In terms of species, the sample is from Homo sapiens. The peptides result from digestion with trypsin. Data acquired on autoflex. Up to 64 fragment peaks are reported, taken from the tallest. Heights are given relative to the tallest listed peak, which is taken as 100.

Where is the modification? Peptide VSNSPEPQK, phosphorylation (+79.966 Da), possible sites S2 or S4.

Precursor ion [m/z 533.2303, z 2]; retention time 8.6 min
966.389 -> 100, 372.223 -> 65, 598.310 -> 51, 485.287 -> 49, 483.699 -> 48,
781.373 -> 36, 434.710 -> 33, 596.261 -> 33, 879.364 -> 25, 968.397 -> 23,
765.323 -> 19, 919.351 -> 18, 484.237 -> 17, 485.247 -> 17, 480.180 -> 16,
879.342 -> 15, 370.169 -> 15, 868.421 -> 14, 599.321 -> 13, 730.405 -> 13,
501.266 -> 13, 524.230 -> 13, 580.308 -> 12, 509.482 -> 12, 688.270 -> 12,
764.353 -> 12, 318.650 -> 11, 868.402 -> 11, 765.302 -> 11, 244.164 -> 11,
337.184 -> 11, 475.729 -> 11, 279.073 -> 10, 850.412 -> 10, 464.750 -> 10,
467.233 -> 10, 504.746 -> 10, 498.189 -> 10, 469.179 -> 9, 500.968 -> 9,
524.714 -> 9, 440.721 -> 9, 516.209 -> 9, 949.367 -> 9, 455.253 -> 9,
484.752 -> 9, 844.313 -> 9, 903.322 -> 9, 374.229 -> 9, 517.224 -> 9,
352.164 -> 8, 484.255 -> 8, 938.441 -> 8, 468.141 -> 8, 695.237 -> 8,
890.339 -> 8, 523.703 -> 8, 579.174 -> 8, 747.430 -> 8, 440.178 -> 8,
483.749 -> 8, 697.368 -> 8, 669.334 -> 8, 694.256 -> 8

The site is S4: VSNS[+79.9663]PEPQK. The site that agrees with y7^2 at 440.178, y6 at 765.323 and y7 at 879.364 is S4 and not S2.

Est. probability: 99%
Assignments: 966.389 = y8, 372.223 = y3, 598.310 = y5, 483.699 = y8^2, 781.373 = y7-H3PO4, 434.710 = y8-H3PO4^2, 596.261 = b6-H3PO4, 879.364 = y7, 765.323 = y6, 919.351 = b8, 484.237 = prec-H3PO4^2, 370.169 = b4-H3PO4, 868.421 = y8-H3PO4, 501.266 = y4, 524.230 = prec-H2O^2, 580.308 = y5-H2O, 467.233 = b5-H3PO4, 524.714 = prec-NH3^2, 949.367 = y8-NH3, 468.141 = b4, 440.178 = y7^2, 694.256 = b6